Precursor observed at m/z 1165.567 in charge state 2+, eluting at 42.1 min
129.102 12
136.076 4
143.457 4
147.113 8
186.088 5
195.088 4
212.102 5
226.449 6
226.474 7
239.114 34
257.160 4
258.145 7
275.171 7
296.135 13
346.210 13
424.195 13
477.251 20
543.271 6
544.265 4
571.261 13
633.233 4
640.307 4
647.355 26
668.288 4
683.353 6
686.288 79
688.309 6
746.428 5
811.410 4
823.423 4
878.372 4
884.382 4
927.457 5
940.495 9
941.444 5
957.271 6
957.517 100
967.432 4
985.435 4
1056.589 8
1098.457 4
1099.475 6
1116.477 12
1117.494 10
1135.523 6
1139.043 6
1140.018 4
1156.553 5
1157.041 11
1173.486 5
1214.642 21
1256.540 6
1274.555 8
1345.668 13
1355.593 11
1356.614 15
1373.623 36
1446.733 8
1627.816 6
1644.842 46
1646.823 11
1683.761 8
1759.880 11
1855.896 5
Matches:
1. THGQFDPTTMGTVPNVGLMAQK 0.99
Formula: C100H160N28O32S2
Matched intensity: 83%
Cleavages seen: 17 of 21
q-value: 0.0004
Stretches of unproven order: T1-H2, P7-T8, P14-N15, G17-L18
Matched peaks: y(1)-H2O+ at 129.102 | y(1)+ at 147.113 | int. GQ at 186.088 | int. HG at 195.088 | int. PN at 212.102 | b(2)+ at 239.114 | y(2)-H2O+ at 257.160 | y(2)-NH3+ at 258.145 | y(2)+ at 275.171 | b(3)+ at 296.135 | y(3)+ at 346.210 | b(4)+ at 424.195 | y(4)+ at 477.251 | a(5)+ at 543.271 | b(5)+ at 571.261 | y(6)+ at 647.355 | b(6)-H2O+ at 668.288 | b(6)+ at 686.288 | y(7)+ at 746.428 | b(8)+ at 884.382 | b(18)++ at 927.457 | y(9)-NH3+ at 940.495 | y(9)+ at 957.517 | b(9)-H2O+ at 967.432 | b(9)+ at 985.435 | y(10)+ at 1056.589 | b(10)-H2O+ at 1098.457 | b(10)+ at 1116.477 | precursor-H2O++ at 1156.553 | precursor-NH3++ at 1157.041 | b(11)+ at 1173.486 | y(12)+ at 1214.642 | b(12)-H2O+ at 1256.540 | b(12)+ at 1274.555 | b(13)-H2O+ at 1355.593 | b(13)-NH3+ at 1356.614 | b(13)+ at 1373.623 | y(14)+ at 1446.733 | y(16)-NH3+ at 1627.816 | y(16)+ at 1644.842 | b(16)+ at 1683.761 | y(17)+ at 1759.880

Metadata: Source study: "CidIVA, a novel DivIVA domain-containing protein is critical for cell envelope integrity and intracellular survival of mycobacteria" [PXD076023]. Conditions of this sample: organism: Mycobacterium smegmatis; material: cell lysate immunoprecipitate; treatment: anti-FLAG pull-down; time: 12 h growth. Proteins were digested with trypsin. The fragmentation method was HCD, and the measurements were made on orbitrap.